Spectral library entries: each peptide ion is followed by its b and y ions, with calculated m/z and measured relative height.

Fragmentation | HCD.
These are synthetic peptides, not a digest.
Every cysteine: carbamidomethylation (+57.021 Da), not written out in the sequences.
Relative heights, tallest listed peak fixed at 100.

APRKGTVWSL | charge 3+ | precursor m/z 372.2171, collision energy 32
[132.102, 100] <y1>, [169.097, 4] <b2>, [219.134, 29] <y2>, [325.198, 9] <b3>
[355.719, 8] <b7^2>, [448.759, 4] <b8^2>, [492.275, 22] <b9^2>, [510.315, 5] <b5>
[522.303, 3] <y9^2>, [611.362, 17] <b6>, [710.431, 20] <b7>

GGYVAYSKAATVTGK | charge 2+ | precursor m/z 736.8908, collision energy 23
[147.113, 17] <y1>, [204.134, 55] <y2>, [278.114, 100] <b3>, [305.182, 83] <y3>
[377.182, 69] <b4>, [404.250, 17] <y4>, [448.219, 86] <b5>, [449.227, 9] <b9^2>
[505.298, 26] <y5>, [513.285, 18] <y10^2>, [535.269, 7] <b11^2>, [548.803, 82] <y11^2>
[576.335, 25] <y6>, [598.338, 81] <y12^2>, [611.282, 47] <b6>, [635.327, 6] <b13^2>
[647.372, 55] <y7>, [679.869, 30] <y13^2>, [698.314, 23] <b7>, [708.380, 8] <y14^2>
[775.467, 42] <y8>, [826.409, 9] <b8>, [862.499, 92] <y9>, [968.484, 17] <b10>
[1025.563, 92] <y10>, [1069.531, 12] <b11>, [1096.600, 91] <y11>, [1168.600, 20] <b12>
[1195.668, 8] <y12>, [1326.669, 5] <b14>

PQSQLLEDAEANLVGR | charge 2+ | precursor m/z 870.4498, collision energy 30
[175.119, 29] <y1>, [226.119, 100] <b2>, [232.140, 32] <y2>, [313.151, 37] <b3>
[441.209, 55] <b4>, [444.293, 9] <y4>, [537.265, 10] <y10^2>, [554.293, 43] <b5>
[558.336, 12] <y5>, [629.373, 41] <y6>, [667.377, 19] <b6>, [758.416, 18] <y7>
[796.420, 9] <b7>, [829.453, 40] <y8>, [911.447, 6] <b8>, [944.480, 59] <y9>
[1073.522, 90] <y10>, [1186.606, 95] <y11>, [1296.607, 7] <b12>, [1299.690, 47] <y12>
[1427.749, 15] <y13>, [1514.781, 77] <y14>, [1642.839, 7] <y15>

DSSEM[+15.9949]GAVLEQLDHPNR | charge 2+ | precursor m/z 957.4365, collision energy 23
[175.119, 9] <y1>, [386.215, 90] <y3>, [523.274, 72] <y4>, [638.300, 17] <y5>
[694.235, 16] <b7>, [748.370, 17] <y13^2>, [751.385, 13] <y6>, [793.303, 35] <b8>
[856.407, 15] <y15^2>, [879.443, 13] <y7>, [899.923, 100] <y16^2>, [1008.486, 41] <y8>
[1121.570, 43] <y9>, [1220.638, 31] <y10>, [1528.658, 17] <b14>

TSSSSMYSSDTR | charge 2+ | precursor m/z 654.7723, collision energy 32
[175.119, 3] <y1>, [189.087, 34] <b2>, [276.167, 68] <y2>, [450.183, 4] <b5>
[478.226, 9] <y4>, [517.216, 5] <y9^2>, [565.258, 61] <y5>, [728.321, 100] <y6>
[859.361, 72] <y7>, [946.393, 63] <y8>, [1033.426, 44] <y9>, [1120.458, 50] <y10>
[1207.490, 4] <y11>

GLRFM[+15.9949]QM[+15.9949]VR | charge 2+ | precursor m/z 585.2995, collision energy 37
[171.113, 37] <b2>, [175.119, 100] <y1>, [274.187, 16] <y2>, [275.144, 6] <y4^2>
[327.214, 39] <b3>, [421.223, 5] <y3>, [448.710, 10] <b7^2>, [474.282, 6] <b4>
[549.281, 6] <y4>, [621.318, 25] <b5>, [749.376, 9] <b6>

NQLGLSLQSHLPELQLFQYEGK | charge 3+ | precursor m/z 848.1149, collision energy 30
[147.113, 7] <y1>, [204.134, 16] <y2>, [243.109, 100] <b2>, [333.177, 11] <y3>
[356.193, 35] <b3>, [413.214, 4] <b4>, [496.240, 20] <y4>, [624.299, 12] <y5>
[676.348, 7] <y11^2>, [771.367, 25] <y6>, [801.420, 5] <y13^2>, [844.936, 3] <y14^2>
[884.451, 22] <y7>, [965.507, 3] <y16^2>, [1009.023, 23] <y17^2>, [1012.510, 8] <y8>
[1065.565, 9] <y18^2>, [1094.076, 37] <y19^2>, [1125.594, 9] <y9>, [1150.618, 32] <y20^2>
[1351.689, 70] <y11>, [1464.773, 11] <y12>

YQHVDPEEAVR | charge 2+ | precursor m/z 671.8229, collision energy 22
[175.119, 6] <y1>, [292.129, 11] <b2>, [345.224, 2] <y3>, [429.188, 23] <b3>
[474.267, 2] <y4>, [526.262, 100] <y9^2>, [528.257, 18] <b4>, [535.233, 1] <b9^2>
[590.291, 5] <y10^2>, [643.283, 21] <b5>, [700.362, 34] <y6>, [815.389, 26] <y7>
[869.379, 1] <b7>, [914.458, 19] <y8>, [998.421, 2] <b8>, [1051.517, 21] <y9>
[1168.527, 2] <b10>

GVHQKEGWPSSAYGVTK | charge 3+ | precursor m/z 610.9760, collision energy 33
[147.113, 15] <y1>, [157.097, 15] <b2>, [248.160, 28] <y2>, [294.156, 28] <b3>
[340.180, 1] <b6^2>, [347.229, 2] <y3>, [368.690, 1] <b7^2>, [404.250, 20] <y4>
[422.215, 19] <b4>, [455.237, 71] <y9^2>, [461.730, 20] <b8^2>, [510.257, 5] <b9^2>
[548.277, 1] <y10^2>, [550.310, 8] <b5>, [553.773, 1] <b10^2>, [567.314, 22] <y5>
[597.289, 3] <b11^2>, [632.807, 2] <b12^2>, [638.351, 14] <y6>, [679.352, 6] <b6>
[705.357, 4] <y13^2>, [714.339, 2] <b13^2>, [725.383, 43] <y7>, [736.374, 12] <b7>
[742.849, 5] <b14^2>, [769.386, 4] <y14^2>, [792.384, 2] <b15^2>, [812.415, 70] <y8>
[837.915, 7] <y15^2>, [909.468, 100] <y9>, [922.453, 29] <b8>, [1095.547, 1] <y10>
[1152.568, 2] <y11>, [1281.611, 1] <y12>

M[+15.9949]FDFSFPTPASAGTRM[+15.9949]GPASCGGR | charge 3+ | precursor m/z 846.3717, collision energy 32
[175.119, 20] <y1>, [295.111, 71] <b2>, [410.138, 79] <b3>, [536.225, 10] <y5>
[557.206, 11] <b4>, [644.238, 8] <b5>, [761.336, 6] <y8>, [774.854, 20] <y16^2>
[825.378, 12] <y17^2>, [873.904, 100] <y18^2>, [947.438, 22] <y19^2>, [990.954, 21] <y20^2>
[1064.489, 17] <y21^2>, [1122.002, 8] <y22^2>